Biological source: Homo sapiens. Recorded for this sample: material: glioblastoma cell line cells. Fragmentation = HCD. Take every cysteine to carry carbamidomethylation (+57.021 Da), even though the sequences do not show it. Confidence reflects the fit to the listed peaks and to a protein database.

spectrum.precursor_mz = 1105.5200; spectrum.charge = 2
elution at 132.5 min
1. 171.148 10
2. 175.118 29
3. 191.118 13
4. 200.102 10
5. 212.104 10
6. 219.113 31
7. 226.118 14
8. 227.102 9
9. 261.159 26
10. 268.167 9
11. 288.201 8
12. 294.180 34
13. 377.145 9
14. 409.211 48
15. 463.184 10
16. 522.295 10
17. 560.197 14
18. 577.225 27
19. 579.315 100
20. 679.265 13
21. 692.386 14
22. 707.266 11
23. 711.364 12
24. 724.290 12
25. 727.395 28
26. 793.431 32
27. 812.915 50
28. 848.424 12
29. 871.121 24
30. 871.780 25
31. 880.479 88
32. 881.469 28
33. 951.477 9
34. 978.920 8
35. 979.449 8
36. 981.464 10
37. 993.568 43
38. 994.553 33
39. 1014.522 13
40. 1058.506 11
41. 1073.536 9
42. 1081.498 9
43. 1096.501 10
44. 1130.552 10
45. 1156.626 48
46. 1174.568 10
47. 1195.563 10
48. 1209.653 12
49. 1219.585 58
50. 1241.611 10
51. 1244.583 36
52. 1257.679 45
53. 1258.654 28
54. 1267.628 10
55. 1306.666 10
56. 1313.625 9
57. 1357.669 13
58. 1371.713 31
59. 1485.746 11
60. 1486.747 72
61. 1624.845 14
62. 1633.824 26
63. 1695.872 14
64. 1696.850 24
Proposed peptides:
* FAEDNFN(+0.98)NTYISTIGIDFK, 0.90
* FAEDNFNN(+0.98)TYISTIGIDFK, 0.05
Same sequence; the site is what is uncertain.
Formula: C101H144N22O34; Precursor error: +1.8 ppm; Share of listed intensity explained: 51%; From protein: Ras-related protein Rab-13 (RAB13, P51153); Location: 28-46; Species: Homo sapiens; Residues the ladder does not order: F1-A2, E3-D4, F18-K19
Explained peaks (first sequence): 191.118 [a2] | 219.113 [b2] | 294.180 [y2] | 377.145 [internal DNF] | 409.211 [y3] | 463.184 [b4] | 522.295 [y4] | 560.197 [b5-NH3] | 577.225 [b5] | 579.315 [y5] | 692.386 [y6] | 707.266 [b6-NH3] | 724.290 [b6] | 793.431 [y7] | 880.479 [y8] | 993.568 [y9] | 1096.501 [precursor-H2O(2+)] | 1156.626 [y10] | 1257.679 [y11] | 1371.713 [y12] | 1486.747 [y13] | 1633.824 [y14]